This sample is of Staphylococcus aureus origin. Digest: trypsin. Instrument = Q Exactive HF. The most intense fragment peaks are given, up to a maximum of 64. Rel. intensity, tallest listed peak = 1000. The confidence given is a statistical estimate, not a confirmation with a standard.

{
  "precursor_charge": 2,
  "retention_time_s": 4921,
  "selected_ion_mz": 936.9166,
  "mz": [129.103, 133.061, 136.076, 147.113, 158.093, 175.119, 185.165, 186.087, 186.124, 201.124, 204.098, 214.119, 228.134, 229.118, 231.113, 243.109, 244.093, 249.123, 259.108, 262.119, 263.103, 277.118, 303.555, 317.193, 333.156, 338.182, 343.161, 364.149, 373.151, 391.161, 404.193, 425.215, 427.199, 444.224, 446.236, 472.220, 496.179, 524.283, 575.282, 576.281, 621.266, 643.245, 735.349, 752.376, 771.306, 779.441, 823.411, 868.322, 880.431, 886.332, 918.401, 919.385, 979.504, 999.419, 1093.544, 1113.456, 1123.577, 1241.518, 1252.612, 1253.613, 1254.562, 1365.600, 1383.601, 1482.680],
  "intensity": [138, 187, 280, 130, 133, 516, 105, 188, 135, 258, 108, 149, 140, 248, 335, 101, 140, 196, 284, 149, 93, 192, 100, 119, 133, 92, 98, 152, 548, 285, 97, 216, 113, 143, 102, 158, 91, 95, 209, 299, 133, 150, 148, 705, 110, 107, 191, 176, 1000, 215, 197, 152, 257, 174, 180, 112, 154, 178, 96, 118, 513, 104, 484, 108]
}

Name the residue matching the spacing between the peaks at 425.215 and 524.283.
With a residue mass of 99.068, valine (V) matches the gap of 99.068.

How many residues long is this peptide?
Number of residues: 16.

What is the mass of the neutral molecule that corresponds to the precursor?
Neutral mass: 1871.819 Da; formula: (m/z − 1.00728) × 2.

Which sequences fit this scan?
EFNVEC[Carbamidomethyl]N[Deamidated]VGAPMVSYR [almost certain, 99%]

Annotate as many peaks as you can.
175.119 -> y1; 338.182 -> y2; 425.215 -> y3; 524.283 -> y4; 752.376 -> y6; 823.411 -> y7; 880.431 -> y8; 979.504 -> y9; 1254.562 -> y11; 1383.601 -> y12; 1482.680 -> y13; 277.118 -> b2; 391.161 -> b3; 158.093 -> y1-NH3; 735.349 -> y6-NH3; 1365.600 -> y12-H2O; 259.108 -> b2-H2O; 373.151 -> b3-H2O; 472.220 -> b4-H2O; 249.123 -> a2; 186.124 -> int NV-CO; 201.124 -> int VE-CO; 214.119 -> int NV; 228.134 -> int VGA; 229.118 -> int VE; 262.119 -> int FN; 343.161 -> int NVE; 136.076 -> Y immonium

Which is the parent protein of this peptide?
Elongation factor G (fusA, P68790), residues 468 to 483 (not unique: other genes encoding it, 1).

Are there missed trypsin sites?
Zero.

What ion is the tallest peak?
m/z 880.431 is identified as y8, representing the last 8 residues (GAPMVSYR), charge 1+.

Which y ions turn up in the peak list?
y1, y2, y3, y4, y6, y7, y8, y9, y11, y12 and y13.